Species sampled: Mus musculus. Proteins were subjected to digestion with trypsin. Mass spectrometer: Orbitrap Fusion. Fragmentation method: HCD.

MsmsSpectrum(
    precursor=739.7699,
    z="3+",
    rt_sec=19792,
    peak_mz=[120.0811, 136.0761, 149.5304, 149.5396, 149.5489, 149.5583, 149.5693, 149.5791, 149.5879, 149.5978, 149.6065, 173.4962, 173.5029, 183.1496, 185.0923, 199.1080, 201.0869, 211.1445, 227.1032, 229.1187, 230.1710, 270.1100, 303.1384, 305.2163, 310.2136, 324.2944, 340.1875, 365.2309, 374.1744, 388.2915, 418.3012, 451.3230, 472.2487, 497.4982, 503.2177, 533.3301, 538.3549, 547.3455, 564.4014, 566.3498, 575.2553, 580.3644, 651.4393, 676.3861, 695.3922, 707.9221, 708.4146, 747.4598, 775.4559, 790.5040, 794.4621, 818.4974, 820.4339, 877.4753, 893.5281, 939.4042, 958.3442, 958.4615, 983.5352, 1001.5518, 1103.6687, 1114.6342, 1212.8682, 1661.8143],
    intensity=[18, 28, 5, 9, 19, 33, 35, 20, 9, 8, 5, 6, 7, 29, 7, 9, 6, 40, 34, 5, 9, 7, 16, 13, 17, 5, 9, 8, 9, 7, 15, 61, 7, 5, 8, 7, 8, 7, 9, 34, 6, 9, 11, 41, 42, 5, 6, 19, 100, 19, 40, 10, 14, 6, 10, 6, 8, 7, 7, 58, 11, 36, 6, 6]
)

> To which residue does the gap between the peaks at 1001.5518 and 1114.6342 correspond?
A gap of 113.0824 fits leucine or isoleucine (L/I), residue mass 113.0841.

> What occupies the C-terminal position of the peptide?
Lysine, K.

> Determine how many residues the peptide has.
Number of residues: 14.

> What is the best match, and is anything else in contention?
{"(tmtpro)-IEEVPELPLVVEDK(tmtpro)": "firm"}

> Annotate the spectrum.
internal LP-CO 183.1496
internal PE-CO 199.1080
internal LP 211.1445
internal PE 227.1032
internal EV 229.1187
cleaved tag 305.2163
internal PLV 310.2136
internal PEL 340.1875
b1 418.3012
y1 451.3230
b2 547.3455
y2 566.3498
b3 676.3861
y3 695.3922
a4 747.4598
b4 775.4559
y4 794.4621
y5 893.5281
b6-H2O 983.5352
b6 1001.5518
y7 1103.6687
b7 1114.6342